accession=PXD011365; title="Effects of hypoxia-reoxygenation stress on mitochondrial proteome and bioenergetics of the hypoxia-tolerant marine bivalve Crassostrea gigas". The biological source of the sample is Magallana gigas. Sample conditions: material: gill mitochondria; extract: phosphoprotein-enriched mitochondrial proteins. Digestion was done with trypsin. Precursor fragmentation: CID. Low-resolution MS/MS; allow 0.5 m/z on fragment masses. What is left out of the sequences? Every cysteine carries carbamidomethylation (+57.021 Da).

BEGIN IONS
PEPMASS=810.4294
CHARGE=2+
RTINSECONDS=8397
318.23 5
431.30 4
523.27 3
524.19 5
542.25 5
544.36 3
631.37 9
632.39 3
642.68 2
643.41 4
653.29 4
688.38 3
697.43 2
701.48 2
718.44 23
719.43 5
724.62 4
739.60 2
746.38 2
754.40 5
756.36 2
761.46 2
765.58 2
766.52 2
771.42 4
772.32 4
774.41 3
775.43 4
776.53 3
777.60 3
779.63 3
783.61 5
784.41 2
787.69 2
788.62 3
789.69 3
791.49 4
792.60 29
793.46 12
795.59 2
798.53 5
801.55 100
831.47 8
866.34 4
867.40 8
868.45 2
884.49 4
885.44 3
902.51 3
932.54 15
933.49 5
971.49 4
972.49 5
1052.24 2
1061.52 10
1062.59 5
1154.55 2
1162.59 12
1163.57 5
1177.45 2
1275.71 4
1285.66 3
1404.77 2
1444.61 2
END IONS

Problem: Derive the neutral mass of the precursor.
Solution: Computed: 1618.844 Da. Method: (m/z − 1.00728) × 2.

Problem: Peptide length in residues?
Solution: 15 residues long.

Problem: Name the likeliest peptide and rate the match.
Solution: QSELTETISSLLGNK [99%]

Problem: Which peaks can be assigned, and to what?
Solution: 801.55 precursor-H2O++, 718.44 y7, 932.54 y9, 1162.59 y11, 1061.52 y10, 631.37 y6, 831.47 y8, 1062.59 y10 iso1, 719.43 y7 iso1, 542.25 b5-NH3, 1163.57 y11 iso1, 318.23 y3, 933.49 y9 iso1, 972.49 b9-NH3, 772.32 b7-NH3, 771.42 b7-H2O, 431.30 y4, 971.49 b9-H2O, 884.49 b8-H2O, 1275.71 y12, 632.39 y6 iso1, 688.38 b6, 1285.66 b12-NH3, 902.51 b8, 544.36 y5, 1404.77 y13, 746.38 y14++

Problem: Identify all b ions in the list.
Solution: b6 and b8.